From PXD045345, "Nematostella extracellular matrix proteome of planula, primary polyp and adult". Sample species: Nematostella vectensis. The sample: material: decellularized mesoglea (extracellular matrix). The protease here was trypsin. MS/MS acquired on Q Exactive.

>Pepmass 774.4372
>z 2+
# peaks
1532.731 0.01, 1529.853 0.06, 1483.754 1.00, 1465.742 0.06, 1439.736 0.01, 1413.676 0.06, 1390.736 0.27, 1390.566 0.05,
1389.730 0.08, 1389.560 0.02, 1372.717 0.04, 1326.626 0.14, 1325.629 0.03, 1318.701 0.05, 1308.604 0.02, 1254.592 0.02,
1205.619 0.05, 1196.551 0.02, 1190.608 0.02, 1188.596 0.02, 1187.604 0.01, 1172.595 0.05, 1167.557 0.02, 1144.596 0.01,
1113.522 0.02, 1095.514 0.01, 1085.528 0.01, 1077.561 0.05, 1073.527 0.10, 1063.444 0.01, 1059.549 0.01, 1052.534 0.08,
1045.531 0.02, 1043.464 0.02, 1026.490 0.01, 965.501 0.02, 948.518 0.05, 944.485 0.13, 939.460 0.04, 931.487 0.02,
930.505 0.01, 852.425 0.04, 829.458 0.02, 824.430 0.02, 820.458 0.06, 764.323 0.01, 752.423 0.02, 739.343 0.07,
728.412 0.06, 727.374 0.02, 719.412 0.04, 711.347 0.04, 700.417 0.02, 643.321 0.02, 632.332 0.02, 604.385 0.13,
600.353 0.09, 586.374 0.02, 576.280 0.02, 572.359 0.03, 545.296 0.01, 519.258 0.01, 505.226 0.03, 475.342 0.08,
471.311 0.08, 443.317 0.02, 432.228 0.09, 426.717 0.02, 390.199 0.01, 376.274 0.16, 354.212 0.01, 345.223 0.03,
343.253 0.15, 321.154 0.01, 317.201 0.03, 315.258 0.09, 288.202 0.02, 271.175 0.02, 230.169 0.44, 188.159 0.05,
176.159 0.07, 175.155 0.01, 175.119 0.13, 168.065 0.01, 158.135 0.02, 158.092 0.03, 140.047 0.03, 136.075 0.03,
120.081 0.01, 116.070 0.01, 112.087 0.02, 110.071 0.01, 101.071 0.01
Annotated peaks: imm. Q at 101.071; cleaved tag at 230.169; a1 at 315.258; b1 at 343.253; y1 at 376.274; a2 at 443.317; b2 at 471.311; y2 at 475.342; a3 at 572.359; y3-H2O at 586.374; b3 at 600.353; y3 at 604.385; a4 at 700.417; y4 at 719.412; b4 at 728.412; y5 at 820.458; b5 at 829.458; y6-H2O at 930.505; y6-NH3 at 931.487; b6 at 944.485; y6 at 948.518; a7 at 1045.531; y7-H2O at 1059.549; b7 at 1073.527; y7 at 1077.561; a8 at 1144.596; b8 at 1172.595; y8-H2O at 1187.604; y8-NH3 at 1188.596; y8 at 1205.619
Interpretation: (tmt)-LQEQTDEVK(tmt)
Confidence: 0.99
Competing matches: none
Theoretical neutral mass: 1546.8608 Da
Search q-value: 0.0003
Protein match: histidine--tRNA ligase (NEMVEDRAFT_v1g185216, A7S3F9)
Residues: 30-38
Protein's organism: Nematostella vectensis
Order not fixed by the main ion series: none